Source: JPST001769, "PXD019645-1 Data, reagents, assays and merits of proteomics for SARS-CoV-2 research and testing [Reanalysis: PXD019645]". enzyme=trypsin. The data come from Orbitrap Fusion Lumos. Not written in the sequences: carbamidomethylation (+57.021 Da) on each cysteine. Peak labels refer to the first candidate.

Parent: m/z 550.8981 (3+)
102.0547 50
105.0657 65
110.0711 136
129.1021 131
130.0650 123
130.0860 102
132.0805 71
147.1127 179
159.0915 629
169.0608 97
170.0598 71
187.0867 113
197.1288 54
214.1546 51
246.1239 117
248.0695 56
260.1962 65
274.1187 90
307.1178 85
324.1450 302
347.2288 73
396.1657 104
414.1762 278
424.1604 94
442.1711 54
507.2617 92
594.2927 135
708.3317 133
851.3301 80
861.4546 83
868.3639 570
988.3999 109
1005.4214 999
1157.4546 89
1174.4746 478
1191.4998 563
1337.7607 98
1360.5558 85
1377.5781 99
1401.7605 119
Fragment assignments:
ion	m/z
y1 +K	147.11
y2 +L	260.20
y3 +S	347.23
y4 +C	507.26
y5 +S	594.29
y6 +N	708.33
y7 +C	868.36
y8 +H	1005.42
y9 +W	1191.50
y10 +W	1377.58
y1-H2O	129.10
y1-NH3	130.09
y7-NH3	851.33
y8-NH3	988.40
y9-NH3	1174.47
y10-NH3	1360.56
b2-H2O	169.06
b4-H2O	442.17
a1	102.05
SW-CO internal	246.12
SC internal	248.07
SW internal	274.12
WH internal	324.15
immonium H	110.07
immonium W	159.09
Interpretation: EGSWWHCNSCSLK [0.99]
Chemical formula: C70H99N21O22S2; Theoretical neutral mass: 1649.6715 Da; Mass error: +0.6 ppm; Bond coverage: 10 of 12; Observed mass: 1649.672 Da; Order not shown by the fragments: E1-S3